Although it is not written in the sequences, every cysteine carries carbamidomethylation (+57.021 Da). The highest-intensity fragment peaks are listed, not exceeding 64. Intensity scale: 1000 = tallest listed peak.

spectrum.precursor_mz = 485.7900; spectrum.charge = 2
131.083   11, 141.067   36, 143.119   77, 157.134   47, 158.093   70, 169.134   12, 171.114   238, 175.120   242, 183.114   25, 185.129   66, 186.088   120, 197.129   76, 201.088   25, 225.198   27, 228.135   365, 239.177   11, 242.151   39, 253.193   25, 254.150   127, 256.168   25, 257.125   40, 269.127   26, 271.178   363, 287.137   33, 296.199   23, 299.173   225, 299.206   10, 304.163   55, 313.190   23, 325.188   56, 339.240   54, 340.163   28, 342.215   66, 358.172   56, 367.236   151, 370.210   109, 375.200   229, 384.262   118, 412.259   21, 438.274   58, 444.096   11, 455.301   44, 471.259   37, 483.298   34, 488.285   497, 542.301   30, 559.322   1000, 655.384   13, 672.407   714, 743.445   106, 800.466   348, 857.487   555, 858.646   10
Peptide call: LGGALALAER
Probability correct: 99%
Monoisotopic mass: 969.5607 Da
Precursor mass error: +4.9 ppm
Explained intensity: 85%
Cleavages seen: 9 of 9
From protein: Mitotic-spindle organizing protein 2B (MZT2B, Q6NZ67)
Precursor neutral mass: 969.565 Da
Residues the ladder does not order: none
Interpreted peaks: y5 559.322, y6 672.407, y9 857.487, y4 488.285, b3 228.135, a4 271.178, y8 800.466, y1 175.120, b2 171.114, y3 375.200, b4 299.173, int. GGA 186.088, a5 384.262, y7 743.445, a2 143.119, y1-NH3 158.093, int. AL 185.129, y3-NH3 358.172, y2 304.163, int. AL-CO 157.134, a6 455.301, int. GAL 242.151, y4-NH3 471.259, b6 483.298, y2-NH3 287.137, y5-NH3 542.301, int. AE 201.088, int. ALA 256.168, int. GALA 313.190, b5 412.259, y6-NH3 655.384

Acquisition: Sample origin: Homo sapiens. Peptide fragmentation: HCD.